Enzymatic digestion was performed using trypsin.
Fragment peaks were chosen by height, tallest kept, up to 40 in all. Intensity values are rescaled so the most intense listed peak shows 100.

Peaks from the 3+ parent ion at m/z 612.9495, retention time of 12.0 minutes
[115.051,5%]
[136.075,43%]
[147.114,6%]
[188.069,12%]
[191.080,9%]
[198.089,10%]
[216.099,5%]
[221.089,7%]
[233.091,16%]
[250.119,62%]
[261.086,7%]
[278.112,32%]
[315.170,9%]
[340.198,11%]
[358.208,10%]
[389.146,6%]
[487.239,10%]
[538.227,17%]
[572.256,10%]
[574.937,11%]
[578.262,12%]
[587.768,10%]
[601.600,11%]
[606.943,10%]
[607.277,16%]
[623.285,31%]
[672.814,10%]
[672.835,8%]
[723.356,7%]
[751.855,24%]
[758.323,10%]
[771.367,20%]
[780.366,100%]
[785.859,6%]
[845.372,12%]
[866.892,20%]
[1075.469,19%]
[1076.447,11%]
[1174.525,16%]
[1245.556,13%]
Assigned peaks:
internal-GG	115.05
imm Y	136.08
internal-GGT-H2O	198.09
internal-GGT	216.10
a2	250.12
b2-NH3	261.09
b2	278.11
y9^2	538.23
y16^3	574.94
y10^2	587.77
precursor-H2O^3	606.94
precursor-NH3^3	607.28
y11^2	623.29
y12^2	672.81
y13^2	723.36
y14^2	751.86
y6	758.32
y15-H2O^2	771.37
y15^2	780.37
y7	845.37
y9	1075.47
y10	1174.53
y11	1245.56
Matches:
  NYGGTVAVTESGHTC[Carbamidomethyl]QR (near certain, 99%)
Calculated mass: 1835.8221 Da
Precursor error: +2.5 ppm
Intensity explained: 74%
Backbone bonds with an ion: 10 of 16
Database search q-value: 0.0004
Order not shown by the fragments: T9-E10, G12-R17